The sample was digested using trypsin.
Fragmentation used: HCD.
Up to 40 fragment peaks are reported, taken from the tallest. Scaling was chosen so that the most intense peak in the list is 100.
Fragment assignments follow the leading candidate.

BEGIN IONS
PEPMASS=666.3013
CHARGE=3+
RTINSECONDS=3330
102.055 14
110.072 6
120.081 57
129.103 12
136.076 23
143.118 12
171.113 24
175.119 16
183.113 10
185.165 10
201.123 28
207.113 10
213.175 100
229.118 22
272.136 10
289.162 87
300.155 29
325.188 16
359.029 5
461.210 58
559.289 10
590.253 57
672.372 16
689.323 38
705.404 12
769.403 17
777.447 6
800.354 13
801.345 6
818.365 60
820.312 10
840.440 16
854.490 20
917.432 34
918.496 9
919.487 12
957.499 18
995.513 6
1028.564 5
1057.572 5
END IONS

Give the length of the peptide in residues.
17 residues in total.

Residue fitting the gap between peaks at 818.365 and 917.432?
A residue mass of 99.068, that of valine (V), matches the observed gap of 99.067.

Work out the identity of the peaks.
imm. E: 102.055
imm. F: 120.081
imm. Y: 136.076
y(1): 175.119
int(VE-CO): 201.123
a(2): 207.113
int(VE): 229.118
y(2)-NH3: 272.136
y(2): 289.162
y(4): 461.210
y(5): 590.253
y(6): 689.323
y(7)-H2O: 800.354
y(7)-NH3: 801.345
y(7): 818.365
b(7): 820.312
y(8): 917.432

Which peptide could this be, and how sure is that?
FSSGYYDFLVEVEGDNR (very high)
Apparently also in the isolation window: IPNIYAIGDVVAGPM[Oxidation]LAHK [z=3] - b(3) 325.188, b(6) 672.372, y(7) 769.403, y(8) 840.440, b(9) 957.499